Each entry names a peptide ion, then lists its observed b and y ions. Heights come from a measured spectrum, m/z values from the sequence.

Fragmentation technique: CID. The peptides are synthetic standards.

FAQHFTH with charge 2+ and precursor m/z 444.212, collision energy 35
370.677, 100 y6++
541.252, 93 y4
732.346, 73 b6
404.193, 58 y3
156.077, 55 y1
669.310, 42 y5
219.113, 41 b2
335.159, 35 y5++
257.124, 22 y2
347.171, 21 b3
366.677, 19 b6++
740.347, 15 y6
631.299, 14 b5
242.619, 10 b4++
271.130, 10 y4++
316.153, 8 b5++
484.230, 5 b4

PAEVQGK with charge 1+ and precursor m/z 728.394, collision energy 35
525.267, 100 b5
431.261, 81 y4
298.140, 63 b3
332.193, 52 y3
560.304, 46 y5
397.208, 41 b4
582.288, 27 b6
631.341, 27 y6

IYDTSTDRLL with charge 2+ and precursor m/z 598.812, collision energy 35
920.468, 100 y8
580.261, 80 b5
533.264, 67 b9++
704.394, 32 y6
805.441, 31 y7
277.155, 28 b2
617.362, 26 y5
392.182, 22 b3
493.229, 20 b4
516.314, 18 y4
952.437, 18 b8
542.269, 13 y9++
476.722, 12 b8++
1065.521, 12 b9
1083.532, 9 y9
796.336, 8 b7
245.186, 6 y2
401.287, 5 y3
681.309, 3 b6

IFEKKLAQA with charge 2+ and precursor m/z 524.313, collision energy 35
479.790, 100 b8++
467.771, 29 y8++
323.700, 22 b5++
787.467, 15 y7
830.513, 15 b7
218.114, 11 y2
658.425, 8 y6
261.160, 6 b2
759.476, 5 b6
390.202, 4 b3
530.330, 4 y5
934.536, 3 y8
289.151, 2 y3
394.237, 2 y7++
402.235, 2 y4
518.297, 2 b4
415.760, 1 b7++
646.392, 1 b5
958.572, 1 b8

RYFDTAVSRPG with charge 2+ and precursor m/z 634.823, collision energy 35
582.267, 100 b4
687.378, 100 y7
548.780, 63 b9++
853.420, 13 b7
515.294, 10 y5
1112.537, 9 y10
754.352, 8 b6
949.474, 6 y9
940.452, 5 b8
597.307, 4 b10++
802.405, 4 y8
586.331, 3 y6
416.225, 2 y4
467.240, 2 b3
683.315, 2 b5
320.172, 1 b2

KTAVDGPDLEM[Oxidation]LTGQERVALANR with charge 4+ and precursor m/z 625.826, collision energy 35
607.834, 100 y11++
737.893, 68 y13++
557.310, 64 y10++
664.376, 49 y12++
587.276, 24 b11++
694.342, 19 b13++
492.265, 18 y13+++
643.389, 18 y6
802.415, 17 y14++
676.674, 15 b19+++
535.279, 12 y14+++
611.316, 12 y16+++
784.384, 12 b8
513.759, 11 b10++
662.674, 11 y18+++
791.401, 11 y22+++
400.255, 10 b4
473.283, 10 y4
572.304, 10 b6
572.974, 9 y15+++
652.995, 9 b18+++
515.282, 8 b5
544.320, 8 y5
701.016, 8 y19+++
897.468, 8 b9
714.368, 7 b20+++
1026.510, 7 b10
464.770, 6 y8++
734.039, 6 y20+++
786.882, 6 b15++
360.199, 5 y3
722.853, 5 b14++
799.490, 5 y7
443.253, 4 y12+++
528.799, 4 y9++
757.718, 4 y21+++
776.062, 4 b22+++
851.404, 4 b16++
929.454, 4 b17++
1014.507, 4 b19++
272.664, 3 y5++
449.237, 3 b9++
669.357, 3 b7
978.988, 3 b18++
392.695, 2 b8++
405.558, 2 y11+++
858.957, 2 y15++
916.470, 2 y16++
1173.546, 2 b11
230.150, 1 b2
371.876, 1 y10+++
928.532, 1 y8